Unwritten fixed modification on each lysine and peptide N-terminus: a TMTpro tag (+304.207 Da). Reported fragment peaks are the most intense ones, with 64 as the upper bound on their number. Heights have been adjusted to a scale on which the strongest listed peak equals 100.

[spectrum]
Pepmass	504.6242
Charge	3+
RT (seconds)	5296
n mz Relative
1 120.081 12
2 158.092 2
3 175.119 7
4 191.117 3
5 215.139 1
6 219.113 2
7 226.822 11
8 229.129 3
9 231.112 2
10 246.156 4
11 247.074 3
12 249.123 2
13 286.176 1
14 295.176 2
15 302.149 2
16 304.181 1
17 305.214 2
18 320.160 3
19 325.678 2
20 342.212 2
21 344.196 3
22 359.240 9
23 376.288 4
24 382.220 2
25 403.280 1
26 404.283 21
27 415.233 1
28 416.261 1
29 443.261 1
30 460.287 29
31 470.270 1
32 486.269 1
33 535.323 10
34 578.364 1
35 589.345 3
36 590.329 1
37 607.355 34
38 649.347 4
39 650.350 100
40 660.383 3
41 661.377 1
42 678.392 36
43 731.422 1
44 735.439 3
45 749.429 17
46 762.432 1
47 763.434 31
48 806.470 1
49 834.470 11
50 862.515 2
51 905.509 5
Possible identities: {"VMDLAAFTLAR": 0.99}
Mods: only the fixed ones | Chemical formula: C62[13C]7H115N15[15N]2O18S | Monoisotopic mass: 1510.8502 Da | Mass error: +0.4 ppm | Bond coverage: 10 of 10 | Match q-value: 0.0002 | Precursor neutral mass: 1510.851 Da | Order taken from the database: none
Annotation: imm F 120.081 | y(1)-NH3 158.092 | y(1) 175.119 | AF-CO internal 191.117 | TL internal 215.139 | AF internal 219.113 | y(2)-NH3 229.129 | FT-H2O internal 231.112 | y(2) 246.156 | MD internal 247.074 | FT internal 249.123 | TLA internal 286.176 | y(5)-H2O(2+) 295.176 | AFT-H2O internal 302.149 | y(5)(2+) 304.181 | intact tag 305.214 | AFT internal 320.160 | y(3)-NH3 342.212 | y(3) 359.240 | a(1) 376.288 | b(1) 404.283 | y(4)-NH3 443.261 | y(4) 460.287 | b(2) 535.323 | y(5)-H2O 589.345 | y(5)-NH3 590.329 | y(5) 607.355 | b(3) 650.350 | y(6)-H2O 660.383 | y(6) 678.392 | y(7)-H2O 731.422 | a(4) 735.439 | y(7) 749.429 | b(4) 763.434 | b(5) 834.470 | y(8) 862.515 | b(6) 905.509

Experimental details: Proteolysis: trypsin. Data were collected on Orbitrap Fusion Lumos.